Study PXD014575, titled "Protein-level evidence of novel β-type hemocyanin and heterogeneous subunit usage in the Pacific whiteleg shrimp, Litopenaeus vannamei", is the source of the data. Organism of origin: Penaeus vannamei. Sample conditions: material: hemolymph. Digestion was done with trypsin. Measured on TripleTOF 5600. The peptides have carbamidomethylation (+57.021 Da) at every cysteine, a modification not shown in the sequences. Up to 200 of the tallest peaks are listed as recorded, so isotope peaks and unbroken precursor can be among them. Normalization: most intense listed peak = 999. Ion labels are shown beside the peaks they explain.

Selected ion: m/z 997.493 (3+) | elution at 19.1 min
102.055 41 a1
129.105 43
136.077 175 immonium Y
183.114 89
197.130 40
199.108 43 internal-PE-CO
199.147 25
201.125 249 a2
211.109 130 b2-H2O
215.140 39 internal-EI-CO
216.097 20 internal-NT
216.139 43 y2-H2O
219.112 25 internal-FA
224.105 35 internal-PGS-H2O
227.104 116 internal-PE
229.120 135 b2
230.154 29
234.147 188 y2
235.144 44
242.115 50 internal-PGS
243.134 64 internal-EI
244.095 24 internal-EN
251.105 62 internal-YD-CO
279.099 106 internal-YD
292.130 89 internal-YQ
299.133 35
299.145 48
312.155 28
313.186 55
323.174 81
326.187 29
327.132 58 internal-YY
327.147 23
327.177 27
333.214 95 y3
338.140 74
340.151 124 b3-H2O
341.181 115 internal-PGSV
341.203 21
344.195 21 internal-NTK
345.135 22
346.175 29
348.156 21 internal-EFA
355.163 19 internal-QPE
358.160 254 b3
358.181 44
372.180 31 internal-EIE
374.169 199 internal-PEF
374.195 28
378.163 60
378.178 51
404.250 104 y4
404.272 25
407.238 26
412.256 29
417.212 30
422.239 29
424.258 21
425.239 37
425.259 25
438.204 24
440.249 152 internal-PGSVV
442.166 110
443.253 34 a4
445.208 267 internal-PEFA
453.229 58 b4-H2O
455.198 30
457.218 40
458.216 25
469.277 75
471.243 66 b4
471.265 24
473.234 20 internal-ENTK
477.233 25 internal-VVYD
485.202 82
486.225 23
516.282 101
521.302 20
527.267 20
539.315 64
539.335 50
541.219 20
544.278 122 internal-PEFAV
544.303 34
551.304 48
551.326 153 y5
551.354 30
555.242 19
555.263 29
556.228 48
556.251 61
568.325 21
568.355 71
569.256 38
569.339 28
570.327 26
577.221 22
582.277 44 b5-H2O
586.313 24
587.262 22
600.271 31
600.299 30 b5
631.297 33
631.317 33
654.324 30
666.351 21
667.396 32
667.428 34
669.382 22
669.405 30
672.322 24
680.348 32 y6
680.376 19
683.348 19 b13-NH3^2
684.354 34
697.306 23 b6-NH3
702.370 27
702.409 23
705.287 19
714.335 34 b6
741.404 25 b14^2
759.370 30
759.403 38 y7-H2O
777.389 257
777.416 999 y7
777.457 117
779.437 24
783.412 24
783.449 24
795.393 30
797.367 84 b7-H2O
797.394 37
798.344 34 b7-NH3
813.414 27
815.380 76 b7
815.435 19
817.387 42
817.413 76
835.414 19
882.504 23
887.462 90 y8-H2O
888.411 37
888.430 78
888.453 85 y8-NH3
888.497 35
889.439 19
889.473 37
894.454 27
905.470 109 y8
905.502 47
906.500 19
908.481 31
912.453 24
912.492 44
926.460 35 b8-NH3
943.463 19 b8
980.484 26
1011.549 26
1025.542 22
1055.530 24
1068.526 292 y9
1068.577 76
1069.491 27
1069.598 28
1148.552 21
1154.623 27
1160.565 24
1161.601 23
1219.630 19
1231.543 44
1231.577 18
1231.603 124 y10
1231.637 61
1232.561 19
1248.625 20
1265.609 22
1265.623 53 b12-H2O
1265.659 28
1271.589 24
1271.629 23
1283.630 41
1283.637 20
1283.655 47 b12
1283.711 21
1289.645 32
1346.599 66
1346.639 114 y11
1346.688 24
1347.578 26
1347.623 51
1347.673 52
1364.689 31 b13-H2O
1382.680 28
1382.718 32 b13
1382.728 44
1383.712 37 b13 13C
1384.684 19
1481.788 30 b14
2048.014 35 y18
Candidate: EVEIENTKPGSVVVYDYYQPEFAVSK, probability 99%
Theoretical neutral mass: 2989.4597 Da; Intensity explained: 55%; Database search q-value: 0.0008; Order not fixed by the main ion series: E1-V2, P9-V12, S25-K26